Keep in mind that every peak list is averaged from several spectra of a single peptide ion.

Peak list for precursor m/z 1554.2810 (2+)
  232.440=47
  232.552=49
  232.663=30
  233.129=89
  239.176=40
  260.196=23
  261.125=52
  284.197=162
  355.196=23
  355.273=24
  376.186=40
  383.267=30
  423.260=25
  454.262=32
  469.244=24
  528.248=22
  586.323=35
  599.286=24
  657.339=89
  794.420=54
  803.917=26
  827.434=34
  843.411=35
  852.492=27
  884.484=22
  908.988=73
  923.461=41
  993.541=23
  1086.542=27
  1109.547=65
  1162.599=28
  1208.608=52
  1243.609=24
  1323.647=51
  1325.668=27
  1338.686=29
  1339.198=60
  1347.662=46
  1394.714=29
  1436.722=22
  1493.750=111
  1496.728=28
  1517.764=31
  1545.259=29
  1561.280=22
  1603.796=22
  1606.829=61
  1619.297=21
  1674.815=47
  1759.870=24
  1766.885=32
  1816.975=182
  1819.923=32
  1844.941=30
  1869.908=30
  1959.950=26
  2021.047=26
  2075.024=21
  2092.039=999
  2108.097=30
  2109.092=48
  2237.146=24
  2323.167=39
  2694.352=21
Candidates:
  SPLMGEAISGASGFPIVGLDVWEHAYYLK - 0.90
Mods: none
Formula: C145H215N33O41S
Order not fixed by the main ion series: S1-V17, H24-A25, L28-K29
Fragment matches: y2 = 260.196, y3 = 423.260, y4 = 586.323, y6 = 794.420, y7 = 923.461, y8 = 1109.547, y9 = 1208.608, y10 = 1323.647, y11 = 1436.722, y12 = 1493.750, precursor-H2O++ = 1545.259

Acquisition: This one is from Escherichia coli. Acquired with HCD fragmentation.